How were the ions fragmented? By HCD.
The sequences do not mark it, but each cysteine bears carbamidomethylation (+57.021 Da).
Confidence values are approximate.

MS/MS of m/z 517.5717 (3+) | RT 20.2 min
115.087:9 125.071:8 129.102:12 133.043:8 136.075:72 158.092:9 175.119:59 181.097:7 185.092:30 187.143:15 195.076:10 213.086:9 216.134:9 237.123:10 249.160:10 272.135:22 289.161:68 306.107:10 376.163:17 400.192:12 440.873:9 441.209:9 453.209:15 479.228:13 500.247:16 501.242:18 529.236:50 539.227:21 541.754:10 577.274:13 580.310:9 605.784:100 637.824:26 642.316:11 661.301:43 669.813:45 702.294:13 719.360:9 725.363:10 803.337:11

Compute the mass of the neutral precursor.
1549.693 Da, which is the difference m/z − 1.00728 multiplied by 3.

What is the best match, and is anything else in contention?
{"DPQGAVRDCVYDR": "very high, 99%"}

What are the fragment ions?
y1 +R 175.119
y3 +YD 453.209
y8(2+) 541.754
y9(2+) +A 577.274
y10(2+) +G 605.784
y11(2+) +Q 669.813
y12(3+) +P 479.228
b2 +DP 213.086
y1-17 158.092
y2-18 272.135
y11-17(2+) 661.301
b2-18 195.076
a2 185.092
C(cam) immonium 133.043
Y immonium 136.075